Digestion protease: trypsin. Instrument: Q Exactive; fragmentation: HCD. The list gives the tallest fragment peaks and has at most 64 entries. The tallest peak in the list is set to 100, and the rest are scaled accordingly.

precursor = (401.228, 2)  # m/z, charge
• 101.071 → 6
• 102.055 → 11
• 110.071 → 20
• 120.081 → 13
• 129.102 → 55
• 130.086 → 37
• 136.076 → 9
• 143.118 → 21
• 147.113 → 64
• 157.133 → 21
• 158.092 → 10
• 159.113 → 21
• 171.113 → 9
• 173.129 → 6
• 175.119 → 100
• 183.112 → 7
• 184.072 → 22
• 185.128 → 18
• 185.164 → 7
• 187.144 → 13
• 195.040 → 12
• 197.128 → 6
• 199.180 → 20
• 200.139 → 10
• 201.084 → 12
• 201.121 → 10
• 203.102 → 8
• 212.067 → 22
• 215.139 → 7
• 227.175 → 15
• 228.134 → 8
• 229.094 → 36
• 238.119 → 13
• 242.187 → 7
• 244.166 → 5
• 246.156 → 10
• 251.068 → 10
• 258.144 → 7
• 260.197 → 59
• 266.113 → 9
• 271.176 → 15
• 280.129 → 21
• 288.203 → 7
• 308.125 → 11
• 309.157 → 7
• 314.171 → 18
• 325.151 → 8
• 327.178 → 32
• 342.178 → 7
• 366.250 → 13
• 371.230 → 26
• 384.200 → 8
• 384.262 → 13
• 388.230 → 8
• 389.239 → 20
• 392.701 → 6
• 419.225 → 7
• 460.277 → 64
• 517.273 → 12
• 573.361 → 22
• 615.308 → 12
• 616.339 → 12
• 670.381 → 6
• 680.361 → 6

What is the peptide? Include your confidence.
NNIAEIK [almost certain]

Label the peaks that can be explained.
- y4, 460.277
- y1, 147.113
- y2, 260.197
- y1-H2O, 129.102
- y1-NH3, 130.086
- b2, 229.094
- y3-H2O, 371.230
- y5, 573.361
- b2-NH3, 212.067
- y3, 389.239
- internal IAE, 314.171
- immonium E, 102.055
- b3-NH3, 325.151
- y2-H2O, 242.187
- b3, 342.178
- y6-NH3, 670.381